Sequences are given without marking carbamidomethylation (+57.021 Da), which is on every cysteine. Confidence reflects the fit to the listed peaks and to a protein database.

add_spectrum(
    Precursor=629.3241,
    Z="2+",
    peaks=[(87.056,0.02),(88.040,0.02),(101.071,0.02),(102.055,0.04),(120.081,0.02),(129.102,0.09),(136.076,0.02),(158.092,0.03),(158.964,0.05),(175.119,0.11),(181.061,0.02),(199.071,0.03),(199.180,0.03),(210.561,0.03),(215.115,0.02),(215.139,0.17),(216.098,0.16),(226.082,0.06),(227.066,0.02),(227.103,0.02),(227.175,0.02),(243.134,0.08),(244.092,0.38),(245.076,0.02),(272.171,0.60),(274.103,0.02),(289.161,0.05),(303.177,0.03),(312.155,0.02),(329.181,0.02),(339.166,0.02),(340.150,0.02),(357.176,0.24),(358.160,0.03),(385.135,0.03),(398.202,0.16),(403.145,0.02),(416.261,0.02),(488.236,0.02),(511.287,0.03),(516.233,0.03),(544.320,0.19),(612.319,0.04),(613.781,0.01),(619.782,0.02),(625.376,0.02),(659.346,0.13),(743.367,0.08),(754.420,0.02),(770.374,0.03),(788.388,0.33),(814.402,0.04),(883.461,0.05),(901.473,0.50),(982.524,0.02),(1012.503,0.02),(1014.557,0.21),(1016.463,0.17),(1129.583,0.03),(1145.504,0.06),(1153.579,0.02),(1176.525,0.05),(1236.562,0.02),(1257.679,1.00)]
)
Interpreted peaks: 175.119 [y1]; 303.177 [y3]; 416.261 [y4]; 544.320 [y6]; 659.346 [y7]; 788.388 [y8]; 901.473 [y9]; 1014.557 [y10]; 244.092 [b2]; 357.176 [b3]; 1012.503 [b10]; 158.092 [y1-NH3]; 770.374 [y8-H2O]; 883.461 [y9-H2O]; 226.082 [b2-H2O]; 227.066 [b2-NH3]; 339.166 [b3-H2O]; 340.150 [b3-NH3]; 87.056 [a1]; 216.098 [a2]; 329.181 [a3]; 199.180 [internal II-CO]; 215.139 [internal EI-CO]; 227.175 [internal II]; 243.134 [internal EI]; 245.076 [internal ED]; 358.160 [internal IED]; 88.040 [D immonium]; 102.055 [E immonium]
Peptide candidates:
  NEIIEDGALGAR, 0.99
Modifications: none | Precursor error: -1.9 ppm | Species: Candidatus Nitrosocaldus | Order not shown by the fragments: N1-E2, G7-A8

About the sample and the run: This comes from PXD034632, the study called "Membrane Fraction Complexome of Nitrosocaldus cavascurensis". Taxon: Candidatus Nitrosocaldus cavascurensis. Conditions of this sample: material: cell membrane fraction; medium: freshwater medium with 1 mM ammonium chloride and 1 mM pyruvate; setting: bioreactor batch culture at 68 °C, pH 7.0; extract: n-dodecyl-beta-D-maltoside solubilized membrane proteins, blue-native PAGE gel bands. Proteolysis was carried out with trypsin. The instrument was Q Exactive HF. Where isotope peaks gave a fragment's charge, it was converted to its singly charged m/z.